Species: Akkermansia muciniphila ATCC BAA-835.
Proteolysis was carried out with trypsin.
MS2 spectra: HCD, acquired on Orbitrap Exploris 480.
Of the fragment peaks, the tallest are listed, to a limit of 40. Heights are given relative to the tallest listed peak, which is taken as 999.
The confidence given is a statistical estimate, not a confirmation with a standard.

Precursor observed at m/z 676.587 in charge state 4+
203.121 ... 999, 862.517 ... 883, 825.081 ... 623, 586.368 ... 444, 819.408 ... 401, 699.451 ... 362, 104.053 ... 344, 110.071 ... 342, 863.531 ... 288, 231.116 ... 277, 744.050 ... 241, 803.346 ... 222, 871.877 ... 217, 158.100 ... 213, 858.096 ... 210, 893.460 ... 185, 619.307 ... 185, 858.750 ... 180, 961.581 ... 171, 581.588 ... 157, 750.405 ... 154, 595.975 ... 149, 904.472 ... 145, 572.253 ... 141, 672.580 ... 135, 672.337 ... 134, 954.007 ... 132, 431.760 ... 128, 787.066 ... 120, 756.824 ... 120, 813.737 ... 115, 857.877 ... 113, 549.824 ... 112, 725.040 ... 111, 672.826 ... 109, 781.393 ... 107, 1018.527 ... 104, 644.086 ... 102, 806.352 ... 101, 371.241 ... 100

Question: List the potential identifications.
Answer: MVNEGHEVGNHTWNHVYLSKVPR
Confidence in the match: 99%

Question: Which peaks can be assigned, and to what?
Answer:
- M immonium, 104.053
- H immonium, 110.071
- a2, 203.121
- b2, 231.116
- y3, 371.241
- y7(2+), 431.760
- y9(2+), 549.824
- b15(3+), 581.588
- y5, 586.368
- y6, 699.451
- y18(3+), 725.040
- y19(3+), 744.050
- y12(2+), 750.405
- y20(3+), 787.066
- b14(2+), 803.346
- y21(3+), 825.081
- y22(3+), 858.096
- y7, 862.517
- b15(2+), 871.877
- y15(2+), 904.472
- y16(2+), 954.007
- y8, 961.581
- y17(2+), 1018.527